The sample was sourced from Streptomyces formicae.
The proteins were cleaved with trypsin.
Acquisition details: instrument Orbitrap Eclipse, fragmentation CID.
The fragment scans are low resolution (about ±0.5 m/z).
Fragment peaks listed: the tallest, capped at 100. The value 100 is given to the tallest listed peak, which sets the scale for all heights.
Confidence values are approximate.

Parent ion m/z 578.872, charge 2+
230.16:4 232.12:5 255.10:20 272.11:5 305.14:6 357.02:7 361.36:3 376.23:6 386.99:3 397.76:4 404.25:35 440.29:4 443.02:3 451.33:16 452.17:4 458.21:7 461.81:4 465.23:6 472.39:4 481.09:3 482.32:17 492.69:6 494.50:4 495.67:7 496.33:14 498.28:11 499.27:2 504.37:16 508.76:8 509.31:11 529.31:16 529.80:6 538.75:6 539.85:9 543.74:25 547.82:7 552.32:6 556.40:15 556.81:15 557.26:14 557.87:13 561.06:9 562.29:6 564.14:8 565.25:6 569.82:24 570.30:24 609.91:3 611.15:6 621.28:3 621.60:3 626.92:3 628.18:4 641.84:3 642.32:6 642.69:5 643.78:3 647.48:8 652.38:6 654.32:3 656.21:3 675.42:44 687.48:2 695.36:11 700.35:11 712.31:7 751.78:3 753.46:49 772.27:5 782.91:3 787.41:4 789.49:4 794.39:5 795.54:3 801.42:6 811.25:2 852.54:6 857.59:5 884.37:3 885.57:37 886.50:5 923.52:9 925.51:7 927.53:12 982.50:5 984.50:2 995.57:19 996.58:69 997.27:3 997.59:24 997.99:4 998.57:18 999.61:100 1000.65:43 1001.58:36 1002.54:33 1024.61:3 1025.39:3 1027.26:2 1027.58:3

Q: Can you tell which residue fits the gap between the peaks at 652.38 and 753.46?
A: The difference is 101.08, which corresponds to threonine (T), residue mass 101.05.

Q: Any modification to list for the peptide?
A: Yes, this peptide has a TMTpro tag on the N-terminus.

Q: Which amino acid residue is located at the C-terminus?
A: R (arginine).

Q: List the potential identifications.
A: [TMTpro]-VTGLPLPR
Estimated probability: 99%

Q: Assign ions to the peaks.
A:
753.46,y7
675.42,b4
885.57,b6
404.25,b1
569.82,precursor-H2O^2
255.10,y2-NH3
482.32,y4
376.23,a1
652.38,y6
272.11,y2
886.50,b6 isotope

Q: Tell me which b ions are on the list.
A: b1, b4 and b6.

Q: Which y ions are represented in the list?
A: y2, y4, y6 and y7.

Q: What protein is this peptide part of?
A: Methionine ABC transporter ATP-binding protein (KY5_5510c, A0A291QG41), residues 259 to 266.